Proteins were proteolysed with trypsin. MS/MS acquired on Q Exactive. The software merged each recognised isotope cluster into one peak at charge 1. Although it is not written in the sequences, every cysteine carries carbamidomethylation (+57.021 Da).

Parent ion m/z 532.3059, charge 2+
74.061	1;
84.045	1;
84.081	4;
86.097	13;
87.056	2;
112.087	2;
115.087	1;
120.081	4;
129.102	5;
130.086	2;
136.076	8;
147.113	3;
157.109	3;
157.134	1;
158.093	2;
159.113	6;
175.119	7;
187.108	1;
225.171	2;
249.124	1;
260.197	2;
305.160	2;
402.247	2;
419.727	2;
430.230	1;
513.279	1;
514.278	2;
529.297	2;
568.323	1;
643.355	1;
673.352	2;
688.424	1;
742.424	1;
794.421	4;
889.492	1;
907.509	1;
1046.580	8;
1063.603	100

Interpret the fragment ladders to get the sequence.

Precursor m/z = 532.3059, charge = 2+, neutral mass = 1062.597 Da.

y ions in order from the C-terminus, measured from water plus a proton (19.018):
y1 175.119: +156.101 = R
y ion 568.323: +393.204 = a gap that this step does not resolve
y ion 794.421: +226.098 = tentatively E + P, order unknown
y ion 907.509: +113.088 = L/I
Mass difference, last y ion to MH+: 156.10 = R

For the b series, read from the N-terminus and start from a proton (1.007):
b ion 643.355: +642.348 = a gap that this step does not resolve
b ion 742.424: +99.069 = V
b ion 889.492: +147.068 = F
Subtracting water and the last b ion from MH+: 156.10 = R

Between the cleavages of b 643.355 and y 568.323, by the precursor mass: 147.07 = F

What the steps support is RL{226.098}FVFR; they leave the rest open. Mass does not tell L from I, so L stands for either.

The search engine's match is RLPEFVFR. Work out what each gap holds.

Gap 226.098 -> PE (226.095)
Total: 1062.597 Da calculated, 1062.597 Da from the precursor.

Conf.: 99%
Fragment ions:
Imm-E-H2O: 84.045
Imm-L/I: 86.097
Imm-R-NH3: 112.087
Imm-F: 120.081
y1-H2O: 157.109
y1-NH3: 158.093
y1: 175.119
y2-NH3: 305.160
y4: 568.323
b5: 643.355
b6: 742.424
y6: 794.421
b7: 889.492
y7: 907.509
prec: 1063.603